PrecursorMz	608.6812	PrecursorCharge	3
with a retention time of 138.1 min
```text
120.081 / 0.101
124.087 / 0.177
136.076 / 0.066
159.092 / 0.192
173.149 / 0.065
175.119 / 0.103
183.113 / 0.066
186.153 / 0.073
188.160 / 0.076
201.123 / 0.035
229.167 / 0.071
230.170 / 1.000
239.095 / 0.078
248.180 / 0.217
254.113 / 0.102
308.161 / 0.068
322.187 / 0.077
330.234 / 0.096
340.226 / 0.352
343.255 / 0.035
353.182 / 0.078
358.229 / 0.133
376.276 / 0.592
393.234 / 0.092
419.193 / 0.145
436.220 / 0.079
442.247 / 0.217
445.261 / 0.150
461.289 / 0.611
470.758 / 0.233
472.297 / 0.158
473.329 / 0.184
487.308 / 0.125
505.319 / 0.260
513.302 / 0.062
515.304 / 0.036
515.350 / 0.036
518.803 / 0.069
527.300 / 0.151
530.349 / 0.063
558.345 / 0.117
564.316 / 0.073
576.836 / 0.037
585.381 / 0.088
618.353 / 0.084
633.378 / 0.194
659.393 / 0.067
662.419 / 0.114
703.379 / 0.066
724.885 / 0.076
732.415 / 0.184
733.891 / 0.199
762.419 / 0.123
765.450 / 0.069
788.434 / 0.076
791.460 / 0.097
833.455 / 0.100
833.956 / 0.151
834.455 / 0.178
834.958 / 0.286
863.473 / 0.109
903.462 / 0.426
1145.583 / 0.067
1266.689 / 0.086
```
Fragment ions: 376.28 is y1 +K[TMT6plex], 340.23 is y3^2 +FR, 461.29 is y5^2 +LE, 518.80 is y6^2 +D, 1266.69 is y8 +TE, 358.23 is b1 +[TMT6plex]-Q, 445.26 is b2 +S, 558.35 is b3 +L, 659.39 is b4 +T, 788.43 is b5 +E, 903.46 is b6 +D, 1145.58 is b8 +LE, 724.89 is b10^2 +FR, 515.35 is y2-NH3, 662.42 is y3-NH3, 791.46 is y4-NH3, 330.23 is a1, 530.35 is a3, 120.08 is F immonium, 230.17 is cleaved tag
Hits:
1) [TMT6plex]-QSLTEDLEFRK[TMT6plex] 0.99
Mods: a TMT 6/10/11-plex tag on the N-terminus and a TMT 6/10/11-plex tag on K11 | Calculated mass: 1823.0195 Da | Precursor mass error: +1.3 ppm | Backbone bonds with an ion: 8 of 10 | Peptide ends: one end was not made by the enzyme

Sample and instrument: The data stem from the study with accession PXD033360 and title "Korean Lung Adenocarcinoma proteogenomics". Organism(s): Homo sapiens. Sample details: material: lung tissue; clinical group: never-smoker lung adenocarcinoma without EGFR or ALK alteration; extract: tryptic peptides, high-pH reversed-phase fraction, global proteome; fraction: 15. Proteolysis: trypsin. Note that the data were acquired on Q Exactive with HCD fragmentation.